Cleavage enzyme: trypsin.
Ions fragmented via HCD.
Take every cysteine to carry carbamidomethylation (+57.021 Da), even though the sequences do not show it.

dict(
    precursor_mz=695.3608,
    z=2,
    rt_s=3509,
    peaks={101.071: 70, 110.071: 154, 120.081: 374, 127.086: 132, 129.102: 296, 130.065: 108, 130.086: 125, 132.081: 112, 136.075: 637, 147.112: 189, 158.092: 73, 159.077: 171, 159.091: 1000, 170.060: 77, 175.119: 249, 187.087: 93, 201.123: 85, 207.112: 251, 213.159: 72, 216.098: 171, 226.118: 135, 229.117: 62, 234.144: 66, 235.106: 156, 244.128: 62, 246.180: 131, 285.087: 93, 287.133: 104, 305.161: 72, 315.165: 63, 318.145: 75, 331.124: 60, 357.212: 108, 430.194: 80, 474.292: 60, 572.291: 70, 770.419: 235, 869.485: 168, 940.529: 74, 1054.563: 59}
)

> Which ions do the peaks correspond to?
175.119 → y1 +R
770.419 → y6
869.485 → y7 +V
940.529 → y8 +A
1054.563 → y9 +N
235.106 → b2 +YA
158.092 → y1-17
305.161 → y2-17
318.145 → b3-18
207.112 → a2
287.133 → int(ATN)
120.081 → immonium F
136.075 → immonium Y

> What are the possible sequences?
YATNAVTSFIFR
Confidence in the match: 0.99
Runners-up: none

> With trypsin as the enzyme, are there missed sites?
None were missed.

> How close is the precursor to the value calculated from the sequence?
That is an error of -1.3 ppm, since the calculated m/z is 695.3617.

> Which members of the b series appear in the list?
b2.